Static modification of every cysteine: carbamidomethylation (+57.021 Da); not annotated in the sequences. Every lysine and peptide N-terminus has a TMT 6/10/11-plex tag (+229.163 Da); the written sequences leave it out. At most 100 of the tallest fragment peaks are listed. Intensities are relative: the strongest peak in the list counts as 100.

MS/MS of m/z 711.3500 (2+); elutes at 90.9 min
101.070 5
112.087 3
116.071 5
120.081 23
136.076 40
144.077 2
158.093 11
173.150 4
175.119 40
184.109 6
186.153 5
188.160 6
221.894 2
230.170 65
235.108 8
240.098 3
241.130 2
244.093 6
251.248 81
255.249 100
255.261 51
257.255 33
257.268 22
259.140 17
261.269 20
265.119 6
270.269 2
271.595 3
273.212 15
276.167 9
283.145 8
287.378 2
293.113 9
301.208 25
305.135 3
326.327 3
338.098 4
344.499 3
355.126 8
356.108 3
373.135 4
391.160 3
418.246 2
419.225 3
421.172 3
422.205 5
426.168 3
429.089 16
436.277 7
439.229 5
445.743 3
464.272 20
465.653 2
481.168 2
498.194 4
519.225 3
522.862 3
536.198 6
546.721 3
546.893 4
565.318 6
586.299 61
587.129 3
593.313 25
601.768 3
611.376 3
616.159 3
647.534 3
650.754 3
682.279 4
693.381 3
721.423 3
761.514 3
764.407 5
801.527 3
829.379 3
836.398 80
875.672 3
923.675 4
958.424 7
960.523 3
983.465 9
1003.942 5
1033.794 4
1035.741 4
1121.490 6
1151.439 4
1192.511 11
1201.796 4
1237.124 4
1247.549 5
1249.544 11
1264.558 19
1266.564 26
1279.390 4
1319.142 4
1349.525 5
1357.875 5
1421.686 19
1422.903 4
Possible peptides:
#1 AYEQDFYTR	0.99
PTMs: only the fixed ones
Molecular formula: C62[13C]4H93N14[15N]O20
Error: +2.0 ppm
Explained intensity: 46%
Bond coverage: 7 of 8
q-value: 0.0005
Protein's organism: Cyprinodon variegatus
Order not shown by the fragments: Q4-D5
Ion assignments:
  101.070 Imm-Q
  112.087 Imm-R-NH3
  120.081 Imm-F
  136.076 Imm-Y
  158.093 y1-NH3
  175.119 y1
  230.170 whole tag
  259.140 y2-NH3
  273.212 a1
  276.167 y2
  301.208 b1
  355.126 int. EQD-H2O
  373.135 int. EQD
  391.160 int. QDF
  421.172 int. YEQ
  422.205 y3-NH3
  426.168 int. DFY
  436.277 a2
  439.229 y3
  464.272 b2
  536.198 int. YEQD
  565.318 a3
  586.299 y4
  593.313 b3
  829.379 y6
  836.398 b5
  958.424 y7
  983.465 b6
  1121.490 y8
  1421.686 precursor

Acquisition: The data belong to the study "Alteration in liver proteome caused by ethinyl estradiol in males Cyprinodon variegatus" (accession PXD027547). The sample analysed here came from Cyprinodon variegatus. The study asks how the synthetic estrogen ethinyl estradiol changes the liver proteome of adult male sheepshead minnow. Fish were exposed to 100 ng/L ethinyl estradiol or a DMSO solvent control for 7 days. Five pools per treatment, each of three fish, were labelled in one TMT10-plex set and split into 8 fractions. The sample: run type: fraction series; material: liver; sex: male; TMT mix: 5 ethinyl estradiol 100 ng/L pools and 5 solvent control (DMSO) pools; time: 7 days exposure. For digestion, trypsin was used. Run on LTQ Orbitrap Elite.